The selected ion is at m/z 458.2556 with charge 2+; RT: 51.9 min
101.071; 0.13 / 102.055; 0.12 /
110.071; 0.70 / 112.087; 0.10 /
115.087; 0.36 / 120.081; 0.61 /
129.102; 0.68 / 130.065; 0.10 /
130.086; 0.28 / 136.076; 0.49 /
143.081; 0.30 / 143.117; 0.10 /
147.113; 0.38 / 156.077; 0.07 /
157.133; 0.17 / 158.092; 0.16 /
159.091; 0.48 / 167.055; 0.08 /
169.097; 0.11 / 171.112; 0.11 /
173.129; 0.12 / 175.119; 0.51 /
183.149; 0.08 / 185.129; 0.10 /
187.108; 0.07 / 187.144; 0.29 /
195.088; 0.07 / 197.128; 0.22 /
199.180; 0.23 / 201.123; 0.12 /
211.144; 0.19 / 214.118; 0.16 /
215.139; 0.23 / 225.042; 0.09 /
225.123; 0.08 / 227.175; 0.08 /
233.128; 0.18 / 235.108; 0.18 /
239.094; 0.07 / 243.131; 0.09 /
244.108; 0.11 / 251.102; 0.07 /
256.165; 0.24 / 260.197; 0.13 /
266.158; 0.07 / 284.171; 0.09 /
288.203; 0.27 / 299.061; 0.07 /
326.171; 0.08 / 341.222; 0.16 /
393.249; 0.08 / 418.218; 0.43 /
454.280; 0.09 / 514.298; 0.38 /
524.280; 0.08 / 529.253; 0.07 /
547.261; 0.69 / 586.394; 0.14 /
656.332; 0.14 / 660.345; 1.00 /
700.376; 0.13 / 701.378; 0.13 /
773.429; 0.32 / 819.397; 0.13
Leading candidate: AAILEGWR (high, 99%)
Modified residues: none | Monoisotopic mass: 914.4974 Da | Precursor mass error: -0.8 ppm | Backbone bonds with an ion: 5 of 7 | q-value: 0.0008 | Source protein: Nuclear pore complex protein Nup107 (Nup107, Q9V466) | Precursor neutral mass: 914.497 Da | Residues whose order the peaks leave open: G6-W7
What each peak is: 102.055 (imm(E)), 112.087 (imm(R-NH3)), 115.087 (a2), 143.081 (b2), 158.092 (y1-NH3), 159.091 (imm(W)), 175.119 (y1), 256.165 (b3), 418.218 (y3), 529.253 (y4-H2O), 547.261 (y4), 660.345 (y5), 773.429 (y6)

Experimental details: organism=Drosophila melanogaster. Cleaved with trypsin. Acquisition details: instrument Q Exactive, fragmentation HCD.